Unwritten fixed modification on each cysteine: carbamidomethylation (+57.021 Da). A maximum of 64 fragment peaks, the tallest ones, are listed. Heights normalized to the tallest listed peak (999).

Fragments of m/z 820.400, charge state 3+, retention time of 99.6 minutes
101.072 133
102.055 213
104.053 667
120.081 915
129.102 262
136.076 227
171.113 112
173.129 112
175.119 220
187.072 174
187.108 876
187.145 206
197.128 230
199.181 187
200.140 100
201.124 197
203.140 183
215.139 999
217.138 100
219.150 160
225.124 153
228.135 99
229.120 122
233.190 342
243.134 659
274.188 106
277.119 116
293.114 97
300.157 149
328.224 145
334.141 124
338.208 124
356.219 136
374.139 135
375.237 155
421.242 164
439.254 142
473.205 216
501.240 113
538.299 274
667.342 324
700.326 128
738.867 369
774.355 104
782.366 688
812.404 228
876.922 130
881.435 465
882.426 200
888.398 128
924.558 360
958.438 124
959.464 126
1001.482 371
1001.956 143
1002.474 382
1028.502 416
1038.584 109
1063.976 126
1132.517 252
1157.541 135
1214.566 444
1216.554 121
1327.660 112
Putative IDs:
1) AGVPM[Oxidation]EVMGLMLGEFVDEYTVR | 70%
2) AGVPMEVM[Oxidation]GLMLGEFVDEYTVR | 20%
Identified fragments (first sequence):
- a(2), 101.072
- imm(E), 102.055
- imm(M), 104.053
- imm(F), 120.081
- imm(Y), 136.076
- int GL, 171.113
- int TV-CO, 173.129
- y(1), 175.119
- int GE, 187.072
- int VP, 197.128
- a(3), 200.140
- int TV, 201.124
- b(3), 228.135
- int EV, 229.120
- y(2), 274.188
- int EF, 277.119
- int EY, 293.114
- int LGE, 300.157
- int GEF, 334.141
- int PM[Oxidation]E, 374.139
- y(3), 375.237
- int VPM[Oxidation]E, 473.205
- y(4), 538.299
- y(5), 667.342
- b(7), 700.326
- y(6), 782.366
- y(7), 881.435
- b(9), 888.398
- b(10), 1001.482
- y(8), 1028.502
- b(11), 1132.517
- y(9), 1157.541
- y(10), 1214.566
- y(11), 1327.660

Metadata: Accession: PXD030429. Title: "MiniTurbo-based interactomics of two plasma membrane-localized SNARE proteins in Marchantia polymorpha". Species of origin: Marchantia polymorpha. Digested with trypsin. Spectra were recorded on Q Exactive using HCD fragmentation.